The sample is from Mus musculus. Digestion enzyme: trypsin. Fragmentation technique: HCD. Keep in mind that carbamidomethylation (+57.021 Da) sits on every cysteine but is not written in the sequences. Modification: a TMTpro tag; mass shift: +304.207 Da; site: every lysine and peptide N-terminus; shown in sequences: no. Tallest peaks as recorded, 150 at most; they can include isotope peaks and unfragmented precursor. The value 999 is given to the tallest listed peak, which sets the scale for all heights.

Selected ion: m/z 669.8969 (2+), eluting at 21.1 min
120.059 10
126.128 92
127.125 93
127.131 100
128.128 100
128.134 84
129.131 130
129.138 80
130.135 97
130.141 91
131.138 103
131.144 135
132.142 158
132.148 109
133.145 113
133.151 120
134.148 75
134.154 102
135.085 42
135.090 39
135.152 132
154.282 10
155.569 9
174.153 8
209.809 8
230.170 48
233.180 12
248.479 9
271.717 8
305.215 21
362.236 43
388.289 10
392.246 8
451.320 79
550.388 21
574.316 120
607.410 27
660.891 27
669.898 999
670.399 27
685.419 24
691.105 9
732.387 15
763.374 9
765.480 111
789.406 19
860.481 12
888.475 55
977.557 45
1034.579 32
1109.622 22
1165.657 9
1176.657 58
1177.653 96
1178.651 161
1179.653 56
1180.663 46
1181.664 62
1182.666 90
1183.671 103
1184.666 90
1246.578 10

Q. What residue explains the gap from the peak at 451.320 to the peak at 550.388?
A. The gap is 99.068, which matches valine (V), residue mass 99.068.

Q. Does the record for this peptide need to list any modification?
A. No modification to report.

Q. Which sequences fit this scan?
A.
* GPDGTGVK (highly likely, 95%)

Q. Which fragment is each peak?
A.
| m/z | ion |
|---|---|
| 669.898 | p(2+) |
| 132.142 | tag reporter |
| 131.144 | tag reporter |
| 135.152 | tag reporter |
| 129.131 | tag reporter |
| 574.316 | b3 |
| 133.151 | tag reporter |
| 133.145 | tag reporter |
| 765.480 | y5 |
| 132.148 | tag reporter |
| 131.138 | tag reporter |
| 134.154 | tag reporter |
| 127.131 | tag reporter |
| 128.128 | tag reporter |
| 130.135 | tag reporter |
| 127.125 | tag reporter |
| 126.128 | tag reporter |
| 130.141 | tag reporter |
| 128.134 | tag reporter |
| 129.138 | tag reporter |
| 451.320 | y1 |
| 134.148 | tag reporter |
| 888.475 | b7 |
| 977.557 | y7 |
| 362.236 | b1 |
| 670.399 | p(2+)+i |
| 607.410 | y3 |
| 660.891 | p-H2O(2+) |
| 305.215 | tag ion |
| 550.388 | y2 |
| 789.406 | b6 |
| 732.387 | b5 |
| 860.481 | a7 |

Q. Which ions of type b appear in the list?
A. b1, b3, b5, b6 and b7.

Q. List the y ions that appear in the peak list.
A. y1, y2, y3, y5 and y7.

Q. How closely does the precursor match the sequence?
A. Error -0.6 ppm vs. calculated m/z 669.8973.